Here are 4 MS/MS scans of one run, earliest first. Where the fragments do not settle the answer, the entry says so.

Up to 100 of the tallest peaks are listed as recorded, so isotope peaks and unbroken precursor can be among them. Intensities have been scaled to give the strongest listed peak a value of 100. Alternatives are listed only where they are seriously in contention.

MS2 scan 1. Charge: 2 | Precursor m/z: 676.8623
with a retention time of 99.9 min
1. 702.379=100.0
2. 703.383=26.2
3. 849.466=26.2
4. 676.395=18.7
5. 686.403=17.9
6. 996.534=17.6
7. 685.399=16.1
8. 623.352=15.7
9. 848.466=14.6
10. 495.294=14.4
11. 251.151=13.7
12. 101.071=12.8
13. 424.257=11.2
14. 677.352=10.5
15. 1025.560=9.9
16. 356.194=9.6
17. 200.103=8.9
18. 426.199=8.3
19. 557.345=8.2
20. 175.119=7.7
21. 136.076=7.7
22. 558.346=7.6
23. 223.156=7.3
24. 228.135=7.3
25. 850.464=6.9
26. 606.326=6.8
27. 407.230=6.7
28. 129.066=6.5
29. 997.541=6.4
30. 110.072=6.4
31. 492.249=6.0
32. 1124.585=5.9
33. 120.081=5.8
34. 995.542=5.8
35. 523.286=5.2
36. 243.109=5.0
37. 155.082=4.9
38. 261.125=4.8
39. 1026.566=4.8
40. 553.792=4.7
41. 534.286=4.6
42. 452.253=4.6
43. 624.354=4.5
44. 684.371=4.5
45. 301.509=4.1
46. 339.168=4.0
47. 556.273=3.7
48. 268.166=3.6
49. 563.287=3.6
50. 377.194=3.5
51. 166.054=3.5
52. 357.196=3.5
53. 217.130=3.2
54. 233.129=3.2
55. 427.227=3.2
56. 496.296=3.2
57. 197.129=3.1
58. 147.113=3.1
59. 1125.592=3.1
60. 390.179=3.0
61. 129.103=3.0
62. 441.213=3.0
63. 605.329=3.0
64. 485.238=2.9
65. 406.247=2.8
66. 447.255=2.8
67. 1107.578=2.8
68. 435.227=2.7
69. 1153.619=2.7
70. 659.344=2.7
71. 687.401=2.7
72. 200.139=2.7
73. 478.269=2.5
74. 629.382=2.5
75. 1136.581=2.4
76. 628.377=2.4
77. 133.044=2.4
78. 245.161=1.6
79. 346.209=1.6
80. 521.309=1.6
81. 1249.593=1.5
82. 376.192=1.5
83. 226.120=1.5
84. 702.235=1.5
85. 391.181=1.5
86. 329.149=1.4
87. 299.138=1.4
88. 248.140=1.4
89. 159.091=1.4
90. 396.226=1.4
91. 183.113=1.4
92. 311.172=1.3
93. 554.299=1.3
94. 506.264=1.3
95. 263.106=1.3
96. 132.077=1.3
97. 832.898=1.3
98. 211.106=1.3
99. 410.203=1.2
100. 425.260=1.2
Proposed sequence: GAAQN(-nh3)IIPASTGAAK, probability 0.70
What each peak is: a2 = 101.071 | b2 = 129.066 | y1-H2O = 129.103 | y1 = 147.113 | b3 = 200.103 | y2-H2O = 200.139 | int(QN(-nh3)I) = 339.168 | y4 = 346.209 | int(AQN(-nh3)I) = 410.203 | y5 = 447.255 | int(QN(-nh3)II) = 452.253 | int(PASTGA) = 485.238 | y6 = 534.286 | y7 = 605.329 | y8-H2O = 684.371 | y8 = 702.379 | y8 iso1 = 703.383 | y11 = 1025.560 | y11 iso1 = 1026.566 | y12-NH3 = 1136.581 | y12 = 1153.619

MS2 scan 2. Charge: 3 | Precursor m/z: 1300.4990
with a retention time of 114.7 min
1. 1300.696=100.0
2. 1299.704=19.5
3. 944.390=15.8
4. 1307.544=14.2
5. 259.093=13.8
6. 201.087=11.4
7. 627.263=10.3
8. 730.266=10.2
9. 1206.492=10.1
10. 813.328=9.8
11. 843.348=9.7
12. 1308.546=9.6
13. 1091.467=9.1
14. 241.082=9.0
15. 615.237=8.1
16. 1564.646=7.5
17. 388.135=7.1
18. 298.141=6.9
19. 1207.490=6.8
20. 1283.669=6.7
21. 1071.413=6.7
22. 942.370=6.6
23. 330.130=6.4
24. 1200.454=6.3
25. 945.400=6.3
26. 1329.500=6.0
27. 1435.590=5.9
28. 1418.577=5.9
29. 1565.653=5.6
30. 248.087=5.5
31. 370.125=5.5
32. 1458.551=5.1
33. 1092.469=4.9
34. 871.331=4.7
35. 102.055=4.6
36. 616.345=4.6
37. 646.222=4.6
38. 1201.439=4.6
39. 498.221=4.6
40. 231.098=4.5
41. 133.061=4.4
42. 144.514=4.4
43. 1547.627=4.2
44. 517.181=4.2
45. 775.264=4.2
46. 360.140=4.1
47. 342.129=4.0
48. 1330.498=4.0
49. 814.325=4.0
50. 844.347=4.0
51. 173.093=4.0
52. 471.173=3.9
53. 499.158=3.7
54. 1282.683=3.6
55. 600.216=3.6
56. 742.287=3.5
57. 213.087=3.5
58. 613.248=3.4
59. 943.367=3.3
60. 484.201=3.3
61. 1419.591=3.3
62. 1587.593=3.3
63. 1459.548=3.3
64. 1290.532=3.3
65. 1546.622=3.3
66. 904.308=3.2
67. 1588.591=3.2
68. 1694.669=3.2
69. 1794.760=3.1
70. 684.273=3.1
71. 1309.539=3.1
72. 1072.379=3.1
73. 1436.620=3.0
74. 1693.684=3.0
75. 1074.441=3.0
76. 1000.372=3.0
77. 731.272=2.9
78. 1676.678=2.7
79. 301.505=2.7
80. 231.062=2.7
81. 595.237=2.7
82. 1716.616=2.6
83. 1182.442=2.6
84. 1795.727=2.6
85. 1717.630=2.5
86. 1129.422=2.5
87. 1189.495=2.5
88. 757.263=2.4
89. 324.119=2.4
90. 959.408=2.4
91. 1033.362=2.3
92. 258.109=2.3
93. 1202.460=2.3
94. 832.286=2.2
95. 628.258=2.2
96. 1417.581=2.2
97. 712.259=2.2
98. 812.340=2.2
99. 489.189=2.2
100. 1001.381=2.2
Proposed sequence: AEEPAEGEEEEEEEEEEETEEQTDFTLDHTEDN selected as M+2, probability 0.99
What each peak is: imm E = 102.055 | y1 = 133.061 | a2 = 173.093 | b2 = 201.087 | int(ET-H2O) = 213.087 | y2-NH3 = 231.062 | int(ET) = 231.098 | int(EE-H2O) = 241.082 | y2 = 248.087 | int(EQ) = 258.109 | int(EE) = 259.093 | int(EPA) = 298.141 | b3 = 330.130 | int(EET-H2O) = 342.129 | int(EET) = 360.140 | int(EEE-H2O) = 370.125 | int(EEE) = 388.135 | int(PAEGE) = 484.201 | b5 = 498.221 | int(EEEE) = 517.181 | y10-NH3(2+) = 595.237 | int(PAEGEE) = 613.248 | y5 = 615.237 | b6 = 627.263 | y6-H2O = 712.259 | y6 = 730.266 | y6 iso1 = 731.272 | b8 = 813.328 | b8 iso1 = 814.325 | y7 = 843.348 | y7 iso1 = 844.347 | b9 = 942.370 | b9 iso1 = 943.367 | y8 = 944.390 | y8 iso1 = 945.400 | b10 = 1071.413 | y9-NH3 = 1074.441 | y9 = 1091.467 | y9 iso1 = 1092.469 | b11-H2O = 1182.442 | b11 = 1200.454 | y10 = 1206.492 | y10 iso1 = 1207.490 | y11 = 1307.544 | y11 iso1 = 1308.546 | y11 iso2 = 1309.539 | b12 = 1329.500 | b12 iso1 = 1330.498 | y12-H2O = 1417.581 | y12-NH3 = 1418.577 | y12-NH3 iso1 = 1419.591 | y12 = 1435.590 | b13 = 1458.551 | b13 iso1 = 1459.548 | y13-H2O = 1546.622 | y13-NH3 = 1547.627 | y13 = 1564.646 | y13 iso1 = 1565.653 | b14 = 1587.593 | b14 iso1 = 1588.591 | y14 = 1693.684 | b15 = 1716.616 | b15 iso1 = 1717.630

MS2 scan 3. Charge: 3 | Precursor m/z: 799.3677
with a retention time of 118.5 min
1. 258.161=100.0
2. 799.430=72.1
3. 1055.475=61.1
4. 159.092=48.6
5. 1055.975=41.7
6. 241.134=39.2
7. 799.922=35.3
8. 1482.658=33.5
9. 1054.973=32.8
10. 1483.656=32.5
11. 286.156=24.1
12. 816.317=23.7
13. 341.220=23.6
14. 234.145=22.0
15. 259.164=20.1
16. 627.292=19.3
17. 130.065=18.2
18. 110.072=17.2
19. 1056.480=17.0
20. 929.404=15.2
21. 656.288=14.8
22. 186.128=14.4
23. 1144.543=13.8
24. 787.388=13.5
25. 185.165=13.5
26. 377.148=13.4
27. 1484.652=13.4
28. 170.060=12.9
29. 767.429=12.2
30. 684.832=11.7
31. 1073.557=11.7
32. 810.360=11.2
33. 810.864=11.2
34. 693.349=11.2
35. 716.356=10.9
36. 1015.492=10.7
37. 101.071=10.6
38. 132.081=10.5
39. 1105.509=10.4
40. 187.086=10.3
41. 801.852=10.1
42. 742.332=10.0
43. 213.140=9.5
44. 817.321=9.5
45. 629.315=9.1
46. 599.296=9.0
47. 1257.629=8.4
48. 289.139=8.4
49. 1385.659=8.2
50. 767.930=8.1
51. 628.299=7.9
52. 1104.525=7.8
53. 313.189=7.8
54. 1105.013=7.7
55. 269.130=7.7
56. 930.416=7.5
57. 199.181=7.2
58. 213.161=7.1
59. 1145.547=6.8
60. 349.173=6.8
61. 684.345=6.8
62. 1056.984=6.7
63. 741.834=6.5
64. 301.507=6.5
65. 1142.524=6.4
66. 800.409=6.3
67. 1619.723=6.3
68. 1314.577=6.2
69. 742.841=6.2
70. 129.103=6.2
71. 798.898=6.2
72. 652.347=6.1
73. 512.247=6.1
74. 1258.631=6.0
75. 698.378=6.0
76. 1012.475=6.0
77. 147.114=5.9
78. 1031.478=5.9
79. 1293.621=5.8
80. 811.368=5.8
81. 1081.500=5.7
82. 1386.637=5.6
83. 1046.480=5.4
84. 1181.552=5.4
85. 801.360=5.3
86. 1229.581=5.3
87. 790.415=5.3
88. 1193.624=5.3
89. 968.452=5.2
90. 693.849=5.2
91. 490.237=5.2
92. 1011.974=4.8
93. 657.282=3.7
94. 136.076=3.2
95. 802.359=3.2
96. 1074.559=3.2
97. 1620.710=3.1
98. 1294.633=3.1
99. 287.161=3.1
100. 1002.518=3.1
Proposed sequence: WVSSMAIHPAGDNVIC(cam)GSYDSK selected as M+2, probability 0.99
What each peak is: imm H = 110.072 | y1-H2O = 129.103 | imm Y = 136.076 | y1 = 147.114 | imm W = 159.092 | int(VI-CO) = 185.165 | int(VI) = 213.161 | y2 = 234.145 | a2 = 258.161 | a2 iso1 = 259.164 | b2 = 286.156 | b2 iso1 = 287.161 | y3 = 349.173 | int(SSMA) = 377.148 | y4 = 512.247 | y6 = 656.288 | y14(2+) = 741.834 | y14(2+) iso1 = 742.332 | y15-H2O(2+) = 801.360 | y15-NH3(2+) = 801.852 | y15-NH3(2+) iso1 = 802.359 | y15(2+) = 810.360 | y15(2+) iso1 = 810.864 | y15(2+) iso2 = 811.368 | y7 = 816.317 | y7 iso1 = 817.321 | y8 = 929.404 | y20-NH3(2+) = 1046.480 | y20(2+) = 1054.973 | y20(2+) iso1 = 1055.475 | y20(2+) iso2 = 1055.975 | y20(2+) iso3 = 1056.480 | y21(2+) = 1104.525 | y10 = 1142.524 | y12 = 1314.577 | y14 = 1482.658 | y14 iso1 = 1483.656 | y14 iso2 = 1484.652 | y15 = 1619.723

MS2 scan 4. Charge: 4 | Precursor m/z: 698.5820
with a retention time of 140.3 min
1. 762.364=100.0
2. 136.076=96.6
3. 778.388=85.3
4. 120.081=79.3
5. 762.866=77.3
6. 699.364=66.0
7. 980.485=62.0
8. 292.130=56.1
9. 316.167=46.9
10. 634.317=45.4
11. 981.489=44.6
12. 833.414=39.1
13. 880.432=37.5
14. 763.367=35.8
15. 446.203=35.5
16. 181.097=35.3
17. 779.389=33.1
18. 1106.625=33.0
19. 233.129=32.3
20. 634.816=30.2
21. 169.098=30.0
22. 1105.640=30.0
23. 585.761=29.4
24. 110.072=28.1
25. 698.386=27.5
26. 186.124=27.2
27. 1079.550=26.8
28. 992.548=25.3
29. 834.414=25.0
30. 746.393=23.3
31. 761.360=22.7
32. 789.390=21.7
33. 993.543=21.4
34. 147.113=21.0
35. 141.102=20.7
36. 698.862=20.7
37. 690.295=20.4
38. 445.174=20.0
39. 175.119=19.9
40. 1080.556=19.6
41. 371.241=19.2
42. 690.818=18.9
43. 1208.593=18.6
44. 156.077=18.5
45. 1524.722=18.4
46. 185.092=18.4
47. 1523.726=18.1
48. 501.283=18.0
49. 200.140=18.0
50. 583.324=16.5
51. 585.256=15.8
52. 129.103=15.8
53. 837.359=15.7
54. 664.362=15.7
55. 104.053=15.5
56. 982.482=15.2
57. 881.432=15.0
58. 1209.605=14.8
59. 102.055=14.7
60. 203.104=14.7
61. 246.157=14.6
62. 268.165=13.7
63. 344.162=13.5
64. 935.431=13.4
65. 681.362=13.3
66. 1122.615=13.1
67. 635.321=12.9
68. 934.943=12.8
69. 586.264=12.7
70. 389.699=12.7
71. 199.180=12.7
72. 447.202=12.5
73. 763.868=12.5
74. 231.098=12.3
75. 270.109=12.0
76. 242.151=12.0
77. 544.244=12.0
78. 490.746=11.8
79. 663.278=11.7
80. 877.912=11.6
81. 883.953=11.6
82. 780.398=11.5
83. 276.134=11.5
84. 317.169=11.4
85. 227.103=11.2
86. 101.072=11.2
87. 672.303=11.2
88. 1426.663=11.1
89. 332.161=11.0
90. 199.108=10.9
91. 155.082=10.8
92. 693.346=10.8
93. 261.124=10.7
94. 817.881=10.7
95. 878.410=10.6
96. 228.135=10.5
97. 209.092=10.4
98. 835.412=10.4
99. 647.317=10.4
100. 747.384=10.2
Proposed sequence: FK(cam)PAYNPYTEPSMEVFSYHEGLK, probability 0.70 / (cam)-FKPAYNPYTEPSMEVFSYHEGLK, probability 0.05
The doubt is over which residue is modified.
What each peak is (best match): imm E = 102.055 | imm M = 104.053 | imm H = 110.072 | imm F = 120.081 | y1-H2O = 129.103 | imm Y = 136.076 | int(PA-CO) = 141.102 | y1 = 147.113 | int(PA) = 169.098 | int(PS) = 185.092 | int(EP-CO) = 199.108 | int(TE-CO) = 203.104 | int(EP-H2O) = 209.092 | int(EP) = 227.103 | int(TE) = 231.098 | int(PY-CO) = 233.129 | int(PY) = 261.124 | b2-NH3 = 316.167 | b2-NH3 iso1 = 317.169 | int(PAY) = 332.161 | b6(2+) = 389.699 | int(EPSM) = 445.174 | int(PAYN) = 446.203 | int(PAYN) iso1 = 447.202 | y8(2+) = 490.746 | b4 = 501.283 | int(PSMEV) = 544.244 | y5 = 583.324 | b5-NH3 = 647.317 | y6 = 746.393 | b6-NH3 = 761.360 | y13(2+) = 762.364 | y13(2+) iso1 = 762.866 | y13(2+) iso2 = 763.367 | y13(2+) iso3 = 763.868 | b6 = 778.388 | b6 iso1 = 779.389 | b6 iso2 = 780.398 | y14-H2O(2+) = 817.881 | y7 = 833.414 | y7 iso1 = 834.414 | y7 iso2 = 835.412 | y8 = 980.485 | y8 iso1 = 981.489 | y9 = 1079.550 | y9 iso1 = 1080.556 | y10 = 1208.593 | y10 iso1 = 1209.605 | y12 = 1426.663 | y13 = 1523.726 | y13 iso1 = 1524.722

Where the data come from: Recorded for this sample: organism: Gallus gallus; fraction: high-pH fraction 7. Proteins were cut into peptides with trypsin. MS/MS on Q Exactive, fragmentation by HCD.